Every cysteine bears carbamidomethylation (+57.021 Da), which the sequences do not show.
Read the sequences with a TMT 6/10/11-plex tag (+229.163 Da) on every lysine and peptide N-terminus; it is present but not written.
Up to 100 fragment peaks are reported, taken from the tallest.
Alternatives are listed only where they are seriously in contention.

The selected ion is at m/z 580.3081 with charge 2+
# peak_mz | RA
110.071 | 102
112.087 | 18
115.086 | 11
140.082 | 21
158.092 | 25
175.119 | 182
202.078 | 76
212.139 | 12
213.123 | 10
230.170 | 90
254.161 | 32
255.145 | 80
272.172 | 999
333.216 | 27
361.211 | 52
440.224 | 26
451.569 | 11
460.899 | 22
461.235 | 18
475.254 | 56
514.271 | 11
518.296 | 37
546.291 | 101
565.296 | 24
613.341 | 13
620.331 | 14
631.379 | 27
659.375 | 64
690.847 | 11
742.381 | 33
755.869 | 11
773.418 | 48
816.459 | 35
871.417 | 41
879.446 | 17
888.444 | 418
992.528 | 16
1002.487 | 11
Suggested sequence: MNAINDPR
Confidence: very high
Modifications: only the fixed ones
Mass error: -0.2 ppm
Intensity explained: 82%
Residues the ladder does not order: none
Marked peaks: imm R-NH3 (112.087); y1-NH3 (158.092); y1 (175.119); whole tag (230.170); y2-H2O (254.161); y2-NH3 (255.145); y2 (272.172); a1 (333.216); b1 (361.211); b2 (475.254); a3 (518.296); b3 (546.291); a4 (631.379); b4 (659.375); b5 (773.418); b6-NH3 (871.417); b6 (888.444)

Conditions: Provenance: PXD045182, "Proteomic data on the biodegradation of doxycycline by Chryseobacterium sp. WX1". In terms of species, the sample is from Chryseobacterium sp. P567. Sample details: strain: WX1; material: cells; time: 24 h; medium: doxycycline degradation medium. The protein sample was treated with trypsin for digestion. How were the spectra acquired? On Orbitrap Exploris 480, using HCD.